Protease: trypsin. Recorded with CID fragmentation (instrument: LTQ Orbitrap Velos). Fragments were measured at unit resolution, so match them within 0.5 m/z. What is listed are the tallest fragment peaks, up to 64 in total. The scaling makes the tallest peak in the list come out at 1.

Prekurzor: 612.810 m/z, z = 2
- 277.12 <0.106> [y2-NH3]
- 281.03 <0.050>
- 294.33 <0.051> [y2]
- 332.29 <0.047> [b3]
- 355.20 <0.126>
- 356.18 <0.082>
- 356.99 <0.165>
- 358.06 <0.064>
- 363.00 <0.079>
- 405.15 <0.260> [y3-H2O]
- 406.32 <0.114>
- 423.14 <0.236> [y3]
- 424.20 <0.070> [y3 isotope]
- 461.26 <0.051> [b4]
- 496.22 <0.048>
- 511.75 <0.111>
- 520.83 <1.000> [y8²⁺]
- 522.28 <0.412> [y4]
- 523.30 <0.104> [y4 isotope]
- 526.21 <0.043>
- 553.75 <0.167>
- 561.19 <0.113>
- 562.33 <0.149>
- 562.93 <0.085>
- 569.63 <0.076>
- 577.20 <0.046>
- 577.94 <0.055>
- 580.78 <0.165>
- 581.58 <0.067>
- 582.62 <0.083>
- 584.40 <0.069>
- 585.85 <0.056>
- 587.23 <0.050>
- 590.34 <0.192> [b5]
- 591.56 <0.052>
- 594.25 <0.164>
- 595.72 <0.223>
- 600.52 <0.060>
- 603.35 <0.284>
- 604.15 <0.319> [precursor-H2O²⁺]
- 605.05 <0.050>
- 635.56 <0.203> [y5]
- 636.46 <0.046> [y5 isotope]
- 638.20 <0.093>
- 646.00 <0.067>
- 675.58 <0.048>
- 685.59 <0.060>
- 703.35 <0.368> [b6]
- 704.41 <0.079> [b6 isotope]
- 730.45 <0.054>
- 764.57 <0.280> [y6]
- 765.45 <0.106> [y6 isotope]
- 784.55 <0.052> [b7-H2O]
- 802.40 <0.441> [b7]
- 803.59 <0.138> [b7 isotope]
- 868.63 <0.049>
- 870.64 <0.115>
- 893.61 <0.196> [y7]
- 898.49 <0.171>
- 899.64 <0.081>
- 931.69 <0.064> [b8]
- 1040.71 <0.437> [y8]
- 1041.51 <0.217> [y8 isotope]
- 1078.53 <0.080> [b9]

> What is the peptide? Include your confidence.
#1 AIFEELVEM[+15.9949]K (0.99)

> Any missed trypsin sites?
Missed sites: 0.

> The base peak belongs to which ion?
It is y8²⁺ at m/z 520.83: the last 8 residues (FEELVEMK), charge 2+.

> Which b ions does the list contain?
b3, b4, b5, b6, b7, b8 and b9.

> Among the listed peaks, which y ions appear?
y2, y3, y4, y5, y6, y7 and y8.